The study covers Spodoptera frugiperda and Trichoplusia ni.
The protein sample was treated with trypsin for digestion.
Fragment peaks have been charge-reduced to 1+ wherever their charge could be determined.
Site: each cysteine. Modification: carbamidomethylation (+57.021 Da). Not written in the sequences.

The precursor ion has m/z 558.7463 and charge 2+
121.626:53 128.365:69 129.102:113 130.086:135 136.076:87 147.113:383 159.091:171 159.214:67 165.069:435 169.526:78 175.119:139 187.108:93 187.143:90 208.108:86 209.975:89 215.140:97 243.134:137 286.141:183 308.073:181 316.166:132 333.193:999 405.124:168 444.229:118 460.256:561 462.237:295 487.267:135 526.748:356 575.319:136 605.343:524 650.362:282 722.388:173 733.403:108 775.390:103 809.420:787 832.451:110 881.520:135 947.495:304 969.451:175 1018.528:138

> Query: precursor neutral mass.
1115.478 Da = 2 × (m/z − 1.00728).

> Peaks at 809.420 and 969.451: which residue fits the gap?
The interval measures 160.031 and matches cysteine (C) with carbamidomethylation, residue mass 160.031.

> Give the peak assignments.
- 147.11: y1
- 333.19: y2
- 462.24: y3
- 575.32: y4
- 722.39: y5
- 809.42: y6
- 969.45: y7
- 308.07: b2
- 129.10: y1-H2O
- 130.09: y1-NH3
- 316.17: y2-NH3
- 444.23: y3-H2O
- 526.75: precursor-CH4SO²⁺
- 215.14: int(LE-CO)
- 243.13: int(LE)
- 159.09: Imm-W

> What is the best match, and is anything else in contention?
M(ox)CSFLEWK
Reliability: 0.99
Other candidates: nothing close

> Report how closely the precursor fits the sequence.
The calculated value is m/z 558.7463, and the resulting error is +0.1 ppm.

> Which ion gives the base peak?
The peak at m/z 333.193 is y2: the last 2 residues (WK), charge 1+.